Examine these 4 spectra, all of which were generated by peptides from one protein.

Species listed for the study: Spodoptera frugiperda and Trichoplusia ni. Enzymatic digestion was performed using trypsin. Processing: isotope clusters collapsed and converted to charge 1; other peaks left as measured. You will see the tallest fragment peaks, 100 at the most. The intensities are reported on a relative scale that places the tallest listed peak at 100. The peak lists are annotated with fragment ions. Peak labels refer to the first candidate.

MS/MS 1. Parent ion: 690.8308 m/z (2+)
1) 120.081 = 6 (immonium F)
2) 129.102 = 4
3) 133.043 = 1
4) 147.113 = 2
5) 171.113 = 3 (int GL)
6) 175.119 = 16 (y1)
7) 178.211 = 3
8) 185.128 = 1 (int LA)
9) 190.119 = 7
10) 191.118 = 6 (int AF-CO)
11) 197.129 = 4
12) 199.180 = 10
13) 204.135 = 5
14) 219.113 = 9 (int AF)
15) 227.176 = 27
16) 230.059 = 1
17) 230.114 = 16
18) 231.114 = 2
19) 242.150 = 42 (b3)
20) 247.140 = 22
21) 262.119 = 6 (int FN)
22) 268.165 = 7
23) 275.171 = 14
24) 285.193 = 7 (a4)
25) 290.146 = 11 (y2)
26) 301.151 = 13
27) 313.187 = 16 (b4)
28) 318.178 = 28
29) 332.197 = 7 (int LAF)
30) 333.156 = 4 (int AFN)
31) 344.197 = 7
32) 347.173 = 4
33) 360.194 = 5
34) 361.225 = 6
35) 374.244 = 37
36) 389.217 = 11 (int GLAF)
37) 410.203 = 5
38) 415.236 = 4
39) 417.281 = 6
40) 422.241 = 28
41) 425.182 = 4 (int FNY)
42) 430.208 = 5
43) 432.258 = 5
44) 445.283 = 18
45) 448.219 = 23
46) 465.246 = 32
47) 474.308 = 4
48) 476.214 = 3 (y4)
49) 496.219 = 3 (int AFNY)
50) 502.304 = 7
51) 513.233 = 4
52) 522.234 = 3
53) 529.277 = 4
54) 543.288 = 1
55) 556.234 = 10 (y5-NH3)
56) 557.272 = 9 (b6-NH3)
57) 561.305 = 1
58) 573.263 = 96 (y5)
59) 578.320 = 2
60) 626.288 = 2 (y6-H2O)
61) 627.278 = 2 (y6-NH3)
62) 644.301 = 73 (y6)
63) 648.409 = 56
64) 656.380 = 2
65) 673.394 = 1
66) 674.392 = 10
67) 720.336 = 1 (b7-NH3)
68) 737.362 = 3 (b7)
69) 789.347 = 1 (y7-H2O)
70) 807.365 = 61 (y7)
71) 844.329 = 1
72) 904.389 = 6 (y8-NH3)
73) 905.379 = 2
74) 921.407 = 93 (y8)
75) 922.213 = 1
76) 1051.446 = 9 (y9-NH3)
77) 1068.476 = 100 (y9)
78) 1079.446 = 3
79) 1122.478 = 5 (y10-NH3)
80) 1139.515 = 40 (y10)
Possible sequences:
#1 AGLAFNYAPGEDR - 99%

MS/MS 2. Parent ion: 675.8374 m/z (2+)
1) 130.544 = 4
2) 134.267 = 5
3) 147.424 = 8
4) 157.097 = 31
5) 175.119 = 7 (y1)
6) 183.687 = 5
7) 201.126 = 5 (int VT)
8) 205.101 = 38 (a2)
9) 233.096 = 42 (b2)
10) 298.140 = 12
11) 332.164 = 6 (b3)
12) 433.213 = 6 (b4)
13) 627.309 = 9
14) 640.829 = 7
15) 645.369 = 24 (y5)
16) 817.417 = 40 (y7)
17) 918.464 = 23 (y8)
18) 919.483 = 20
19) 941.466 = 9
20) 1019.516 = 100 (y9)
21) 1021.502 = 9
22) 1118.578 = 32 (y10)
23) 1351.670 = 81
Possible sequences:
#1 TMVTTGDQQLTR - 99%

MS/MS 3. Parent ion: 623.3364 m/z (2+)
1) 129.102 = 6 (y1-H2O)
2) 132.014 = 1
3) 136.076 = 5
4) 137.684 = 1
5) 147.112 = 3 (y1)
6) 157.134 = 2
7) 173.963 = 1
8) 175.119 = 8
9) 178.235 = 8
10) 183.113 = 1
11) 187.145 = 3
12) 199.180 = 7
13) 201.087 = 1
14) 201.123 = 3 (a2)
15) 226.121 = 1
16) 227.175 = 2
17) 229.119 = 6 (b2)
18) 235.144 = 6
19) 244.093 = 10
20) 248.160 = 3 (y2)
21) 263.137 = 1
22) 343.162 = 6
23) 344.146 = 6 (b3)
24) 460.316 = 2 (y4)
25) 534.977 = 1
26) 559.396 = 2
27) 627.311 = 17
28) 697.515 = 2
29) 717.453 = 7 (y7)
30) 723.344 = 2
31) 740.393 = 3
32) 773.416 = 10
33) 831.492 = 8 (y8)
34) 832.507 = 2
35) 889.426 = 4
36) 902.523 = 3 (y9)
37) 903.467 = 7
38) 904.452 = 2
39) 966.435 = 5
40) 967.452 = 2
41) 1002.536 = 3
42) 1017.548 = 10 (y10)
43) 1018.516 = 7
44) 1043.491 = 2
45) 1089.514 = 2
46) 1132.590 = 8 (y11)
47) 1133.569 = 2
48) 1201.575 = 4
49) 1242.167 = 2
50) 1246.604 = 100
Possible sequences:
#1 LDDANGTVLVTK - 99%

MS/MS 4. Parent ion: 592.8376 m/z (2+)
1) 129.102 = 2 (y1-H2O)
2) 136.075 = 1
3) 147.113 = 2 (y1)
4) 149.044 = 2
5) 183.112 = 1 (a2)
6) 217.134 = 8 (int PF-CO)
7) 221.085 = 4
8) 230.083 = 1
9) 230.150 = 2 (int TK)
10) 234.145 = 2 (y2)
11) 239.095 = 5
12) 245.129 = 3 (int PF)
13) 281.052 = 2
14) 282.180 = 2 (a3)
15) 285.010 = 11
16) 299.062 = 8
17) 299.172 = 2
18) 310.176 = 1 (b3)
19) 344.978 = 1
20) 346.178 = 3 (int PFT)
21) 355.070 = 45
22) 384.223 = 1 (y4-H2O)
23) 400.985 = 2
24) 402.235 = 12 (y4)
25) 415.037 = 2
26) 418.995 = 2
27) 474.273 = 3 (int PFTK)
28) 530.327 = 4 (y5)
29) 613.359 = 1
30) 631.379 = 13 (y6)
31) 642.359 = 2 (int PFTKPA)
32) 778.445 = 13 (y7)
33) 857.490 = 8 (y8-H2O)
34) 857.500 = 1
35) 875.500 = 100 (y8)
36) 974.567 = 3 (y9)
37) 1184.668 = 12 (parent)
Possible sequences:
#1 [-17.0265]-QVVPFTKPASK - 99%

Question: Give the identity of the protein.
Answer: Protein 4.1 homolog isoform X1 (LOC113494423, A0A7E5VJS5, Trichoplusia ni).